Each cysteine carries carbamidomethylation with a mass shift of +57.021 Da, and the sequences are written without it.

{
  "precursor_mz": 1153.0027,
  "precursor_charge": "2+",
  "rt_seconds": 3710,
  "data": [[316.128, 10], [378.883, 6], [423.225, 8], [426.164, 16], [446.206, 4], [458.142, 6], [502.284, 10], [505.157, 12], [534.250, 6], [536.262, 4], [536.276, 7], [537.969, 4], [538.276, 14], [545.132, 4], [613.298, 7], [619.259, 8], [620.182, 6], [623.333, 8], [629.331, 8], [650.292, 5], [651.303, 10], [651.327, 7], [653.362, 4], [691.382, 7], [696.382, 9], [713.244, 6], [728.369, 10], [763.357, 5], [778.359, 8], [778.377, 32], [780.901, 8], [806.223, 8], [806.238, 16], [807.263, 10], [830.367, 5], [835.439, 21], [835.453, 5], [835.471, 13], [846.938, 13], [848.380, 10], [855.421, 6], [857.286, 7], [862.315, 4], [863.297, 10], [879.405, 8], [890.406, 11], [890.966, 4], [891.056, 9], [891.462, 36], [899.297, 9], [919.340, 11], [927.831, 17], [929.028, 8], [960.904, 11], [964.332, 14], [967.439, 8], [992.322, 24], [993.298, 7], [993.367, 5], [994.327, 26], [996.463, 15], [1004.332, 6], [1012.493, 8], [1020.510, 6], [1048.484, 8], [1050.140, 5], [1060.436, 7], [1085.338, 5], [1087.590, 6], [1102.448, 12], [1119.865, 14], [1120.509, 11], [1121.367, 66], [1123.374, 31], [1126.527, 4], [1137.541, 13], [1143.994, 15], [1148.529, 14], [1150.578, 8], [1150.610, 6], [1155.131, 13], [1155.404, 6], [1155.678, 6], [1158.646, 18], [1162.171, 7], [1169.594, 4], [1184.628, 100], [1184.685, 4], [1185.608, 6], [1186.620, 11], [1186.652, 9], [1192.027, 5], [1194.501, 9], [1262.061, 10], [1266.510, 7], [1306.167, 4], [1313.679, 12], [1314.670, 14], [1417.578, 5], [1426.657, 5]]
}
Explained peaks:
y4	536.28
y6 +QN	778.38
y7 +I	891.46
y9 +PV	1087.59
y10 +P	1184.63
y11 +E	1313.68
b4	505.16
b5 +D	620.18
b7 +GE	806.24
b8 +W	992.32
b9 +E	1121.37
a8	964.33
prec-H2O(2+)	1143.99
internal EPPV	423.23
Proposed peptide: DEEMDGEWEPPVIQNPEYK 99%
Modifications: none
Chemical formula: C101H145N23O37S
Monoisotopic mass: 2303.9892 Da
Mass error: +0.7 ppm
Share of listed intensity explained: 32%
Cleavages seen: 9 of 18
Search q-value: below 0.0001
Protein match: Calreticulin (CALR, P27797)
Location: 254-272

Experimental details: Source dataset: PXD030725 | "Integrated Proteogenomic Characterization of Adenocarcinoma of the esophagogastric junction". This sample is of Homo sapiens origin. The sample: material: esophagogastric junction tissue. Protease for the digest: trypsin. Data acquired on autoflex.